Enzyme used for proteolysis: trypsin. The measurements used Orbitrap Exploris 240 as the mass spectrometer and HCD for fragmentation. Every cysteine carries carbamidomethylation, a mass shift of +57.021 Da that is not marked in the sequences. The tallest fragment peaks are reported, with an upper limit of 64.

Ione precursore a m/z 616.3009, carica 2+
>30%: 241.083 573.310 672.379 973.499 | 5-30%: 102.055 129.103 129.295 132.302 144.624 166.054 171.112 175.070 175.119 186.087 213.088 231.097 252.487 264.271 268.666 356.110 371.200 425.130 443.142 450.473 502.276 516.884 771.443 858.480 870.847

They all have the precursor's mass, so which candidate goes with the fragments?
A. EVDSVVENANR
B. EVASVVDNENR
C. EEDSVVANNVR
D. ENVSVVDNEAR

Option: C; peptide: EEDSVVANNVR. Tally of matched b and y ions: 1 for A, 1 for B, 7 for C and 1 for D.

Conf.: 0.99
Matched peaks:
  102.055 a(1)
  171.112 VA internal
  175.119 y(1)
  186.087 AN internal
  231.097 a(2)
  241.083 b(2)-H2O
  356.110 b(3)-H2O
  371.200 y(3)-NH3
  443.142 b(4)-H2O
  502.276 y(4)
  573.310 y(5)
  672.379 y(6)
  771.443 y(7)
  858.480 y(8)
  973.499 y(9)